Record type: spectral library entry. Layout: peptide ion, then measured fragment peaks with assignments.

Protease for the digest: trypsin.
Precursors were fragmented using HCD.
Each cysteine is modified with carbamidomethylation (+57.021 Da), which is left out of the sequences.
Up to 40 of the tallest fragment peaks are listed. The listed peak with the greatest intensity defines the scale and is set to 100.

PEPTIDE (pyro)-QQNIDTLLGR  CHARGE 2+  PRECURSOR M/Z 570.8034
120.081 <100>
674.379 <82> y(6)
136.076 <61>
354.140 <50> b(3)
300.165 <50>
187.144 <47>
274.187 <46>
270.109 <38>
643.337 <37>
944.542 <35>
129.102 <34>
600.349 <34>
240.097 <33> b(2)
245.128 <32>
559.359 <30> y(5)
232.141 <28> y(2)
174.067 <27>
175.119 <26> y(1)
110.072 <26>
169.134 <25>
197.129 <25>
228.135 <24>
454.230 <24>
599.348 <22>
319.141 <21>
345.225 <21> y(3)
355.197 <20>
215.139 <19>
200.139 <19>
115.087 <18>
426.236 <18>
383.196 <18>
439.231 <17>
229.118 <17>
147.113 <16>
800.505 <16>
217.134 <16>
201.122 <16>
943.535 <15>
272.160 <14>
Probability: 0.99

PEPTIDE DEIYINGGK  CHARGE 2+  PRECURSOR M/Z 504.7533
245.076 <100> b(2)
651.345 <95> y(6)
217.082 <83> a(2)
375.198 <50> y(4)
764.429 <44> y(7)
488.282 <43> y(5)
181.060 <22>
358.167 <22>
261.155 <22> y(3)
249.159 <20> internal IY-CO
136.075 <17> imm(Y)
277.154 <14> internal IY
199.071 <13>
129.102 <9> y(1)-H2O
634.321 <7> y(6)-NH3
218.149 <7>
781.342 <6>
102.055 <6> imm(E)
147.113 <6> y(1)
204.134 <6> y(2)
471.258 <5> y(5)-NH3
340.159 <5>
312.154 <4>
313.151 <4>
287.136 <4>
101.071 <4>
199.180 <4>
747.404 <4> y(7)-NH3
391.197 <3> internal YIN
330.169 <3> a(3)
172.060 <3>
185.055 <3>
396.718 <2>
245.106 <2>
215.139 <2>
894.430 <2>
200.055 <2>
329.180 <2>
229.092 <2> internal NGG
616.307 <2>
Probability: 0.99